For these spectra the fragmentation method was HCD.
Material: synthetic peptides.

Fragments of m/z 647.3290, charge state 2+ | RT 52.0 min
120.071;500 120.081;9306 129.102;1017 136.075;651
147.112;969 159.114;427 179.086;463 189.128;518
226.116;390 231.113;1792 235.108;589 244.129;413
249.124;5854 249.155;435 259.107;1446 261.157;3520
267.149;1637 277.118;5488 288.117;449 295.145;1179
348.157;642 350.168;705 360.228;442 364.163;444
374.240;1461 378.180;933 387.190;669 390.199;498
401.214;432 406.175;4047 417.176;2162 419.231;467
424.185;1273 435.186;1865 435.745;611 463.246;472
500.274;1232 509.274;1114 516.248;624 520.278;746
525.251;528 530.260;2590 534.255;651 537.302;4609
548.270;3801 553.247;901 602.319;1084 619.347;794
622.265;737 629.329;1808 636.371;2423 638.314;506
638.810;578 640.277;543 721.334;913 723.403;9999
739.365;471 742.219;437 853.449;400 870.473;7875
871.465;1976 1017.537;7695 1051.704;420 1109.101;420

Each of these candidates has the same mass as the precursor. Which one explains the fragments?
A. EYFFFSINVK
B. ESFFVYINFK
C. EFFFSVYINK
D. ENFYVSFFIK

Candidate C.

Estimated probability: 0.99
Fragment annotation:
120.081 immonium F
129.102 y1-H2O
136.075 immonium Y
147.112 y1
235.108 internal-FS
244.129 y2-NH3
249.124 a2
259.107 b2-H2O
261.157 y2
267.149 internal-FF-CO
277.118 b2
295.145 internal-FF
350.168 internal-SVY
374.240 y3
406.175 b3-H2O
424.185 b3
500.274 y8-H2O^2
509.274 y8^2
520.278 y4-NH3
537.302 y4
553.247 b4-H2O
619.347 y5-NH3
636.371 y5
638.810 precursor-NH3^2
640.277 b5-H2O
723.403 y6
853.449 y7-NH3
870.473 y7
1017.537 y8